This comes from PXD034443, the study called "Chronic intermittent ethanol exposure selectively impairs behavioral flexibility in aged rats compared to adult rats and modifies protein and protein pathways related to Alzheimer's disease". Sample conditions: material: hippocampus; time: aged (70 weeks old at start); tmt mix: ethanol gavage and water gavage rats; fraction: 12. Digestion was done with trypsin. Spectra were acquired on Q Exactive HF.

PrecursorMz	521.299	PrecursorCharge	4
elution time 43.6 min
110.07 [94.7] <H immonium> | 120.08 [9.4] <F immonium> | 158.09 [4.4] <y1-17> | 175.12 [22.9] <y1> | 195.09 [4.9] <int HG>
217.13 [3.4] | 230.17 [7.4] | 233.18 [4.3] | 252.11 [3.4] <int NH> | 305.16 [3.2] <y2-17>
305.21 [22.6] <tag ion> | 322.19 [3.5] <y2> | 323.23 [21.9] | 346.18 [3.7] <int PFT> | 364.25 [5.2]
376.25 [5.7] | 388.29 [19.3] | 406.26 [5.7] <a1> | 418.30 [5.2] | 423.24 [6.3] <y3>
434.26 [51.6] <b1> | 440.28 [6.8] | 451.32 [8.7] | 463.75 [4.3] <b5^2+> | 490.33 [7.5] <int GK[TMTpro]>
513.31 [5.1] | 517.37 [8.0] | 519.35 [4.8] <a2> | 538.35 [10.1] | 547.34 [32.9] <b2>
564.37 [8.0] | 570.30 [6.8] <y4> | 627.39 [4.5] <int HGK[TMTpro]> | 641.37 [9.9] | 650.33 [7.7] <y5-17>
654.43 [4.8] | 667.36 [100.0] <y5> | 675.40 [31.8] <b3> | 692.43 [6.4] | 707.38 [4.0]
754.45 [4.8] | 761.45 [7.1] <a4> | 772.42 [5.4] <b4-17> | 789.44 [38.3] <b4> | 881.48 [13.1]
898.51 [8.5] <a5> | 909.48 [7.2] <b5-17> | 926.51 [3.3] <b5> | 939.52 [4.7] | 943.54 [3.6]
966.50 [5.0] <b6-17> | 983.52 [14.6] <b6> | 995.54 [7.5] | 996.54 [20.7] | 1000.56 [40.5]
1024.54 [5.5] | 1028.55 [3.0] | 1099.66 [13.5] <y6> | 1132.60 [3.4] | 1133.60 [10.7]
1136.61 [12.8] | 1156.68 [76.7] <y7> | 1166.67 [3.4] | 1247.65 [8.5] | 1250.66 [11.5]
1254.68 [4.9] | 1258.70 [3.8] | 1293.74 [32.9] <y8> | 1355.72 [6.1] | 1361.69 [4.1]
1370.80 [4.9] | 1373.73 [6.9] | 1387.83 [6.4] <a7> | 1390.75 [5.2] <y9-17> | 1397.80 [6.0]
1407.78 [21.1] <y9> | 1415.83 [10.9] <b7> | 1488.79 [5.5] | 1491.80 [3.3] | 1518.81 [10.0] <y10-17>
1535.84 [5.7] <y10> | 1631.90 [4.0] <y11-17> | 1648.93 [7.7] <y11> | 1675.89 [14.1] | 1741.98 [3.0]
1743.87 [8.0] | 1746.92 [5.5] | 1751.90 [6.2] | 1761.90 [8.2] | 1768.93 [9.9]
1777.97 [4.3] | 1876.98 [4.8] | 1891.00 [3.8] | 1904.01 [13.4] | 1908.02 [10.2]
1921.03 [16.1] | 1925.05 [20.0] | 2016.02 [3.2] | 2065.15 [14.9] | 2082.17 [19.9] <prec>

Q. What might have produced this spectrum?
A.
1. [TMTpro]-ELQNHGK[TMTpro]PFTFR (confidence 0.99)

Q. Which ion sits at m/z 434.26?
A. What appears at m/z 434.26 is b1, namely the first residue (E), charge 1+.

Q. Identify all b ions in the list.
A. b1, b2, b3, b4, b5, b6 and b7.

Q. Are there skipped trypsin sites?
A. No missed cleavages.